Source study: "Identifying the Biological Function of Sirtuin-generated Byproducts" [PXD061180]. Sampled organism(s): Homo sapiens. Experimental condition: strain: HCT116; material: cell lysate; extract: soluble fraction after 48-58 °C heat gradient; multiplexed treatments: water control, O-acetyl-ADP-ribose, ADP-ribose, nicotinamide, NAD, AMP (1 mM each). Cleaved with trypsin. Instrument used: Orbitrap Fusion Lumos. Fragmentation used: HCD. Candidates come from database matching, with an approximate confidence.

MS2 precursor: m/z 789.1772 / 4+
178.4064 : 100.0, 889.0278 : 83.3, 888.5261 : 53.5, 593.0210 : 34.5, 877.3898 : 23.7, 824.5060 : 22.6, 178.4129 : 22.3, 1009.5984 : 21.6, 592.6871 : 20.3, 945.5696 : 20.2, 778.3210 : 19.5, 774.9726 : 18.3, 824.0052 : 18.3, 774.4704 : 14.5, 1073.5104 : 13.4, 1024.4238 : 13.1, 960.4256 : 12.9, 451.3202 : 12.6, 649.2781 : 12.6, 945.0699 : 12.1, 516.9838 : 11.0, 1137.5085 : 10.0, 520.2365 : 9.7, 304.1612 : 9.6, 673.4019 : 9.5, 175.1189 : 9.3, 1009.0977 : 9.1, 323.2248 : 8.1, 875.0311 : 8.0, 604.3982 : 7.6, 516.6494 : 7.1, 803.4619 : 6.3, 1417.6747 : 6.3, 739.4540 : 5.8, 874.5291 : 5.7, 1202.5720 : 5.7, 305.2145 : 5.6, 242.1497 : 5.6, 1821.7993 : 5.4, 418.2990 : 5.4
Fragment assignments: 175.1189: y1 +R; 304.1612: y2 +E; 520.2365: y4 +SE; 649.2781: y5 +E; 778.3210: y6 +E; 877.3898: y7 +V; 1024.4238: y8 +M[Oxidation]; 1137.5085: y9 +L; 418.2990: b1 +[TMTpro]-L; 774.4704: b11^2; 516.6494: b11^3; 824.0052: b12^2 +V; 888.5261: b13^2 +E; 592.6871: b13^3; 945.0699: b14^2 +I; 1009.0977: b15^2 +Q; 960.4256: y8-CH4SO; 1073.5104: y9-CH4SO; 305.2145: whole tag; 516.9838: b11^3 13C; 593.0210: b13^3 13C; 774.9726: b11^2 13C; 824.5060: b12^2 13C; 889.0278: b13^2 13C; 945.5696: b14^2 13C; 1009.5984: b15^2 13C
Best hit: [TMTpro]-LQLLNHRPVTAVEIQLM[Oxidation]VEESEER, 99%
PTMs: a TMTpro tag on the N-terminus and oxidation on M17
Elemental formula: C130[13C]7H230N36[15N]2O44S
Error: -0.9 ppm
Matched intensity: 70%
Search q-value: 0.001
Organism: Homo sapiens
Precursor neutral mass: 3152.680 Da